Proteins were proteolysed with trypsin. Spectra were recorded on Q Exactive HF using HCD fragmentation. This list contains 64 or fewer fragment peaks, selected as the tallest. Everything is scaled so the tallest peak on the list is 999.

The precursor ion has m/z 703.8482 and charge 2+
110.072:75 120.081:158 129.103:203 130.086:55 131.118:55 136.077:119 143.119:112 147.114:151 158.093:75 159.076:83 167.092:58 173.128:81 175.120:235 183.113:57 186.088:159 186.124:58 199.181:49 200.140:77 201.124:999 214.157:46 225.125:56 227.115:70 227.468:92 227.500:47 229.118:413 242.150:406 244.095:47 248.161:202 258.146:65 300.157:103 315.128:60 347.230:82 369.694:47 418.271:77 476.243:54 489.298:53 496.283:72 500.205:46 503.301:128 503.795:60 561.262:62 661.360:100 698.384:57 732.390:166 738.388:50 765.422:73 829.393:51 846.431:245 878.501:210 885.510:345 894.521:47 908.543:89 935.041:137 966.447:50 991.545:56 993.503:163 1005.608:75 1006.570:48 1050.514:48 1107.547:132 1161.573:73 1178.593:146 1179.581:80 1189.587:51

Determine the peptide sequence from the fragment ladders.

Precursor m/z 703.8482 at 2+ works out to 1405.682 Da neutral mass.

y-ion ladder, read starting at the C-terminus, from H2O plus a proton (19.018):
y1 147.114: +128.096 = K
y2 248.161: +101.047 = T
y3 347.230: +99.069 = V
y4 418.271: +71.041 = A
y5 489.298: +71.027 = A
y6 661.360: +172.062 = D(+57.02)
y7 732.390: +71.030 = A
y8 846.431: +114.041 = N
y9 993.503: +147.072 = F
y10 1107.547: +114.044 = N
y11 1178.593: +71.046 = A
From the last y ion to the intact peptide (MH+): 228.10 = possibly D + L/I, or E + V, or M + P, or N + N (order not shown)

Reading from the N-terminal end, the b series starts at a proton (1.007):
b2 229.118: +228.111 = possibly D + L/I, or E + V, or M + P (order not shown)
b3 300.157: +71.039 = A
b5 561.262: +261.105 = possibly F + N (order not shown)

Together the steps give [228.111 Da]ANFNAD[Carbamidomethyl]AAVTK, with each open stretch written as its mass.

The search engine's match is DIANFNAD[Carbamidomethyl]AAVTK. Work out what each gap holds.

DI weighs 228.111, for the gap of 228.111.
The peptide's calculated mass is 1405.684 Da.

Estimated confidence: 90%
Annotation: 201.124 a2, 229.118 b2, 242.150 AAV internal, 846.431 y8, 129.103 y1-H2O, 248.161 y2, 732.390 y7, 993.503 y9, 186.088 AN internal, 120.081 imm. F, 147.114 y1, 1178.593 y11, 1107.547 y10, 300.157 b3, 661.360 y6, 347.230 y3, 418.271 y4, 158.093 AN-CO internal, 1161.573 y11-NH3, 561.262 b5, 130.086 y1-NH3, 489.298 y5, 829.393 y8-NH3, 244.095 AD[Carbamidomethyl] internal